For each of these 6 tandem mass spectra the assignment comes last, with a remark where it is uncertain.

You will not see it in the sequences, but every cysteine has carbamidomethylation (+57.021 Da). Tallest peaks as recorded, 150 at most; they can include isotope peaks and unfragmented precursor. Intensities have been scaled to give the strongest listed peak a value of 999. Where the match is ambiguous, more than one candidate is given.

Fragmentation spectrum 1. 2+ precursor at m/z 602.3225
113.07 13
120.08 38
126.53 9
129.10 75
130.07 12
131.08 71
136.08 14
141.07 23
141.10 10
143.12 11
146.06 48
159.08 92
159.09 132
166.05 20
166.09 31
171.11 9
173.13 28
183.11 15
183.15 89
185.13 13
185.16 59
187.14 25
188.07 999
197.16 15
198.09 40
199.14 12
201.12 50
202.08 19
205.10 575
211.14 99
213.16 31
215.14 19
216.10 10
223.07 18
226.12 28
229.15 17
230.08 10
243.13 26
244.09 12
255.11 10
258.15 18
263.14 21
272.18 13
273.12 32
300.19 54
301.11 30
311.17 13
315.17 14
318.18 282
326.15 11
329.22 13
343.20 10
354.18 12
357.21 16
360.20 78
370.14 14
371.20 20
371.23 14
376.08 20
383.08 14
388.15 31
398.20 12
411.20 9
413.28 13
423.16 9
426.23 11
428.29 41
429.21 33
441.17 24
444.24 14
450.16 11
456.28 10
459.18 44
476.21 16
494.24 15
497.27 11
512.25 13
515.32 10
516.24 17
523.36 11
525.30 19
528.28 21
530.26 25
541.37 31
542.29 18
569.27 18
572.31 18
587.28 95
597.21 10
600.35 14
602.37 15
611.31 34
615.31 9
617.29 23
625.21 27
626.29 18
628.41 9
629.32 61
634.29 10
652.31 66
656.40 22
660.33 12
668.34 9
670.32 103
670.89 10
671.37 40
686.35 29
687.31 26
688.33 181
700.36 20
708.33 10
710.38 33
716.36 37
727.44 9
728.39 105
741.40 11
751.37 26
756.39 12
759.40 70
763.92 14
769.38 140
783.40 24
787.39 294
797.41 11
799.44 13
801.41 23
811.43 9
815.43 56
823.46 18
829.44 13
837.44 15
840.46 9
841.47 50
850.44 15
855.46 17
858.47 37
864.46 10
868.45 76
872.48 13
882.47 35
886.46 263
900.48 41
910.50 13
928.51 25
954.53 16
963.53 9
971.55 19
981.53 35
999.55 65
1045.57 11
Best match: ASGGADKTVVLW
Estimated confidence: very high, 98%
Labelled peaks: a2 = 131.08, b2-H2O = 141.07, b2 = 159.08, W immonium = 159.09, internal TV-CO = 173.13, internal TV-H2O = 183.11, internal VL-CO = 185.16, b3-H2O = 198.09, internal VV = 199.14, internal TV = 201.12, internal SGG = 202.08, y1 = 205.10, internal VL = 213.16, b3 = 216.10, internal GAD = 244.09, b4-H2O = 255.11, b4 = 273.12, internal TVV = 300.19, internal GGAD = 301.11, internal ADK = 315.17, y2 = 318.18, b5-H2O = 326.15, internal KTV = 329.22, internal TVVL = 413.28, internal KTVV = 428.29, b6-H2O = 441.17, internal DKTV = 444.24, b6 = 459.18, b7-H2O = 569.27, b7 = 587.28, a8 = 660.33, b8-H2O = 670.32, b8 = 688.33, a9 = 759.40, b9-H2O = 769.38, b9 = 787.39, a10 = 858.47, b10-H2O = 868.45, b10 = 886.46, a11 = 971.55, b11-H2O = 981.53, b11 = 999.55, y10 = 1045.57

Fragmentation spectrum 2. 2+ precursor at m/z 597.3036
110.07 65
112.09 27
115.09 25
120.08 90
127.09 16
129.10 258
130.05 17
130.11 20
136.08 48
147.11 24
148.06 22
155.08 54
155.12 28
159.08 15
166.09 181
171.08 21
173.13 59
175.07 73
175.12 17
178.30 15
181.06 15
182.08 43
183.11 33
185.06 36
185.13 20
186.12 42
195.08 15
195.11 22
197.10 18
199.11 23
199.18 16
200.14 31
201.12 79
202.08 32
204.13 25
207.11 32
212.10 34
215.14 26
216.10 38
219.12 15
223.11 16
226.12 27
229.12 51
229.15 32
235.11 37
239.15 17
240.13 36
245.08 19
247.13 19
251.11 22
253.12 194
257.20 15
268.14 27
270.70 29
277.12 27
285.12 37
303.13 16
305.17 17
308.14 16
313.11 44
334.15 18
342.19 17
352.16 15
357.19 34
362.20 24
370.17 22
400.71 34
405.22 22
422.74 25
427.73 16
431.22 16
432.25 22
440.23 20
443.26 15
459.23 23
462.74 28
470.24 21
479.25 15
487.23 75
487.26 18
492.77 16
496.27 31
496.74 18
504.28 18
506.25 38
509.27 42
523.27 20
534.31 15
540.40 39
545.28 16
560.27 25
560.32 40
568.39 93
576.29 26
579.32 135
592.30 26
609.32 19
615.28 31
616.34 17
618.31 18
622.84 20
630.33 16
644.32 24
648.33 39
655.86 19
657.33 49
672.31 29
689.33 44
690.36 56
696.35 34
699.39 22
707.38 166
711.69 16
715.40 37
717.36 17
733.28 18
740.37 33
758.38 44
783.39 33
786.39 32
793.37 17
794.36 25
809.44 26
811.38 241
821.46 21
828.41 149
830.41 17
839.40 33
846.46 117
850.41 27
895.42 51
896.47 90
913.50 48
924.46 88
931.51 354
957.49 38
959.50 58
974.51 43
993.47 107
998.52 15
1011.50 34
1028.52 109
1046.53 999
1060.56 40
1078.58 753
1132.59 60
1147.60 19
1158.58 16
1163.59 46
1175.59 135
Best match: DSQRQGRISF
Estimated confidence: very high, 99%
Labelled peaks: R-NH3 immonium = 112.09, F immonium = 120.08, y1 = 166.09, a2 = 175.07, b2-H2O = 185.06, y2-H2O = 235.11, y2 = 253.12, a3 = 303.13, b3-H2O = 313.11, internal RQG = 342.19, a4 = 459.23, b8-NH3^2+ = 462.74, internal QRQG = 470.24, b4 = 487.23, y8^2+ = 496.27, b9-NH3^2+ = 506.25, y5 = 579.32, b5 = 615.28, b6 = 672.31, y6-NH3 = 690.36, y6 = 707.38, b7-NH3 = 811.38, b7 = 828.41, y7-NH3 = 846.46, b8-NH3 = 924.46, y8-NH3 = 974.51, b9-NH3 = 1011.50, b9 = 1028.52, y9-H2O = 1060.56, y9 = 1078.58

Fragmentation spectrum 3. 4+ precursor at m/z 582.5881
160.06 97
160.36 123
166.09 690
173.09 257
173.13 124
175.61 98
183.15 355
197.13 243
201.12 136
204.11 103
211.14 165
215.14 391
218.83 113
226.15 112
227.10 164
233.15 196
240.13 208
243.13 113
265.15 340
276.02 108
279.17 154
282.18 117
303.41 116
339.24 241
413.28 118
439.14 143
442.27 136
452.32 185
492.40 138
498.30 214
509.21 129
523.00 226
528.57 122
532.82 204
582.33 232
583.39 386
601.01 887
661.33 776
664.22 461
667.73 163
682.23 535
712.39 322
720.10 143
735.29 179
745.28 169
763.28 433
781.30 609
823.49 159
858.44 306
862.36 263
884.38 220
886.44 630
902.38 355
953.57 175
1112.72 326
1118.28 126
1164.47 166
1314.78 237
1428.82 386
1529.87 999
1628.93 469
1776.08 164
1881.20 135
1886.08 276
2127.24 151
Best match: AEKIEKVTNSDIIRVTERLL
Estimated confidence: moderate, 80%
Lower-ranked matches: something unlisted [very low, 20%]
Labelled peaks: a2 = 173.09, b4 = 442.27, internal DIIR = 498.30, b13-H2O^2+ = 712.39, y9 = 1112.72, y11 = 1314.78, y12 = 1428.82, y13 = 1529.87, y14 = 1628.93, y16 = 1886.08, y18 = 2127.24

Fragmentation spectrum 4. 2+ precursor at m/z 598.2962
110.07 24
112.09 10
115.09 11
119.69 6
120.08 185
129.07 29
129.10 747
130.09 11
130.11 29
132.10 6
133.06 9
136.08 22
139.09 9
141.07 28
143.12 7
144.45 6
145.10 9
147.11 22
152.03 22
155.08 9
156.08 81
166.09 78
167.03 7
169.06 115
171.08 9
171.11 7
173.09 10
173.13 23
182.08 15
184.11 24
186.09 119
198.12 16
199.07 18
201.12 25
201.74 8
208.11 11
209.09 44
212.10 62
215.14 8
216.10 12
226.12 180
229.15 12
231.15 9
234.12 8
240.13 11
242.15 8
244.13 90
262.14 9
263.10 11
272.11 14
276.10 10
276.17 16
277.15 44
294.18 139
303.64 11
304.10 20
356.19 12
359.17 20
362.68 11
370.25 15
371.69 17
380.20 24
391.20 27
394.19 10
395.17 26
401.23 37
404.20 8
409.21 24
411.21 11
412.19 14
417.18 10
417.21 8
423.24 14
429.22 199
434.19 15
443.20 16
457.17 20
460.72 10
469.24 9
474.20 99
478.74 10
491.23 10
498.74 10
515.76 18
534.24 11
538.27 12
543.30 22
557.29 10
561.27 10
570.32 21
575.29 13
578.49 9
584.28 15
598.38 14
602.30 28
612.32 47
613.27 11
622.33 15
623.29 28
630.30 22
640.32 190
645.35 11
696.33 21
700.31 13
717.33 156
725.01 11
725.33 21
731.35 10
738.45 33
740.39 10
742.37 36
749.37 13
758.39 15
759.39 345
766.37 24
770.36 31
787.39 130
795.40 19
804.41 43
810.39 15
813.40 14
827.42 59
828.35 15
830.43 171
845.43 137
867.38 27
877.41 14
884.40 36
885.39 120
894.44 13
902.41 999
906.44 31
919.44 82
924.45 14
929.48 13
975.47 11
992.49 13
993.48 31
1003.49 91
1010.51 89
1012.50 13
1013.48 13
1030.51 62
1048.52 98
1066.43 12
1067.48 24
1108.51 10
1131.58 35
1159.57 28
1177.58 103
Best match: GQSRPNFDKF
Estimated confidence: high, 95%
Labelled peaks: R-NH3 immonium = 112.09, F immonium = 120.08, y1 = 166.09, b2-NH3 = 169.06, internal PN-CO = 184.11, b2 = 186.09, internal PN = 212.10, internal QS = 216.10, internal DK = 244.13, internal FD = 263.10, y2-H2O = 276.17, y2-NH3 = 277.15, y2 = 294.18, internal PNF = 359.17, y3-H2O = 391.20, a4 = 401.23, y3 = 409.21, b4-H2O = 411.21, b4-NH3 = 412.19, b4 = 429.22, b8-NH3^2+ = 443.20, internal PNFD = 474.20, b9^2+ = 515.76, y4-H2O = 538.27, y9-NH3^2+ = 561.27, internal PNFDK = 602.30, a6 = 612.32, b6-NH3 = 623.29, b6 = 640.32, y6-H2O = 749.37, a7 = 759.39, b7-NH3 = 770.36, b7 = 787.39, b8-H2O = 884.40, b8-NH3 = 885.39, b8 = 902.41, y8-H2O = 992.49, y8-NH3 = 993.48, y8 = 1010.51, b9-H2O = 1012.50, b9-NH3 = 1013.48, b9 = 1030.51

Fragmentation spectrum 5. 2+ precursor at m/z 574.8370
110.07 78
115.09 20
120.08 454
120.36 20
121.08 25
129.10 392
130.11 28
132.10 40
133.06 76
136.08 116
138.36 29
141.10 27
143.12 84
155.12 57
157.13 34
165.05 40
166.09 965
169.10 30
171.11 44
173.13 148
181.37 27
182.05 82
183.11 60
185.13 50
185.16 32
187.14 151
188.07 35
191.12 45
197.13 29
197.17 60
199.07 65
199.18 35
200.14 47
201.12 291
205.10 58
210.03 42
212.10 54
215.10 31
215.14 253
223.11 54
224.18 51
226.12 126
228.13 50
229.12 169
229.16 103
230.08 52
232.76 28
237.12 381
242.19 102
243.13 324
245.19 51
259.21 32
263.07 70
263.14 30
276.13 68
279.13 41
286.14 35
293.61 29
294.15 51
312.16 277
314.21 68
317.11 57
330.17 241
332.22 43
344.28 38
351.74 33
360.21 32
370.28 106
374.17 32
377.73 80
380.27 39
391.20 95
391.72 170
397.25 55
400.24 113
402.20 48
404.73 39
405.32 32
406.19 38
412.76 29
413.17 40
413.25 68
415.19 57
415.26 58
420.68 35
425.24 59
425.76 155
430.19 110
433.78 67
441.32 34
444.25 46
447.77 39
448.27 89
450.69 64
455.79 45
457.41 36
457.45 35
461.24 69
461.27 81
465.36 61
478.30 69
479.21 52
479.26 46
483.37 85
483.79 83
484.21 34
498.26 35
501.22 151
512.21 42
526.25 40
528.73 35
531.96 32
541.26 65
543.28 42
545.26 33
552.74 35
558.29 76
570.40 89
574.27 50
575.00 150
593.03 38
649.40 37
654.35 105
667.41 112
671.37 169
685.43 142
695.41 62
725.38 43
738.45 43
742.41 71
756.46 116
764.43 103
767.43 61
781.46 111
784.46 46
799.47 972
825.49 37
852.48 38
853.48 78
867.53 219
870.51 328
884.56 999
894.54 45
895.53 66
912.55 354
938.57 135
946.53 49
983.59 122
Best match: KLKLSDNIAF
Estimated confidence: very high, 99%
Labelled peaks: F immonium = 120.08, F immonium isotope = 121.08, y1 = 166.09, b2-H2O = 224.18, y2 = 237.12, b2 = 242.19, internal SDN = 317.11, b3 = 370.28, b7-NH3^2+ = 391.72, b7^2+ = 400.24, internal LSDN = 430.19, internal KLSD = 444.25, b8-H2O^2+ = 447.77, b8-NH3^2+ = 448.27, b4-H2O = 465.36, b4 = 483.37, b9-NH3^2+ = 483.79, b5 = 570.40, b6-H2O = 667.41, b6 = 685.43, b7-H2O = 781.46, b7 = 799.47, a8 = 884.56, b8-H2O = 894.54, b8-NH3 = 895.53, b8 = 912.55, b9 = 983.59

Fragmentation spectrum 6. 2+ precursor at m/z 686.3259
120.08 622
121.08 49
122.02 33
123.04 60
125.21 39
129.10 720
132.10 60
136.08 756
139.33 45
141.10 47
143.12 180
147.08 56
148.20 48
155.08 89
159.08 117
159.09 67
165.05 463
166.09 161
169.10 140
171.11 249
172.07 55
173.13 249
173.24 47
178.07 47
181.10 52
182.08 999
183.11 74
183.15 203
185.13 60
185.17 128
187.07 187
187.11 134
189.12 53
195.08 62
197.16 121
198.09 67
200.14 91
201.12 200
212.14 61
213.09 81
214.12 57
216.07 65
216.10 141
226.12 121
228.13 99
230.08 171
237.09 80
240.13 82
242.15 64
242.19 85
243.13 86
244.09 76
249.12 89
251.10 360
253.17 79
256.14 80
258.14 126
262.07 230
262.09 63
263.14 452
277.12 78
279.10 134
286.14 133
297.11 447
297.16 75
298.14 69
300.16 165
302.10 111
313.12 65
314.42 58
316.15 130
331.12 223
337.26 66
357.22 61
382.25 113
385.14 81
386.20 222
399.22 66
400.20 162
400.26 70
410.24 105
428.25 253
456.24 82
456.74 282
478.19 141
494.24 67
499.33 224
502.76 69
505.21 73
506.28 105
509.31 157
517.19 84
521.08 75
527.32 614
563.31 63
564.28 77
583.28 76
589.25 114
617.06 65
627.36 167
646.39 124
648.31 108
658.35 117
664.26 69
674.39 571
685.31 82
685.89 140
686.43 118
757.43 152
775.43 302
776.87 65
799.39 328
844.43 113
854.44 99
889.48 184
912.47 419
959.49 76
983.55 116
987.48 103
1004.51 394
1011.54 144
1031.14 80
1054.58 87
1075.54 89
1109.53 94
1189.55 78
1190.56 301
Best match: KGLEVFTNDADY
Estimated confidence: very high, 99%
Labelled peaks: F immonium = 120.08, F immonium isotope = 121.08, Y immonium = 136.08, b2-NH3 = 169.10, y1 = 182.08, y2-H2O = 279.10, y2 = 297.11, internal GLE = 300.16, internal DAD = 302.10, internal TND-H2O = 313.12, internal TND = 331.12, internal GLEV = 399.22, a4 = 400.26, b4-H2O = 410.24, b4 = 428.25, internal FTND = 478.19, b9-NH3^2+ = 494.24, a5 = 499.33, b9^2+ = 502.76, b5-H2O = 509.31, b5 = 527.32, a6 = 646.39, b6 = 674.39, b7-H2O = 757.43, b7 = 775.43, b8 = 889.48, b9-NH3 = 987.48, b9 = 1004.51, b10 = 1075.54, b11 = 1190.56

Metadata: The specimen is from Caenorhabditis elegans. The study asks whether the disordered C-terminal domain of the synaptonemal complex protein SYP-4 carries phosphorylation sites that regulate meiotic crossovers in C. elegans. HA-tagged SYP-4 was immunoprecipitated from meiotic nuclei of synchronised young adults (three biological replicates; two trypsin-digested, one chymotrypsin-digested) and analysed for phosphosites. There are no treatment or genotype comparisons. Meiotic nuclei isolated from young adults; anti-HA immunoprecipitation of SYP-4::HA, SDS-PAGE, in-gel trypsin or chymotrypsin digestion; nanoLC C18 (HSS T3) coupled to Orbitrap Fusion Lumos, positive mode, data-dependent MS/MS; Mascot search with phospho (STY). Proteolysis: chymotrypsin.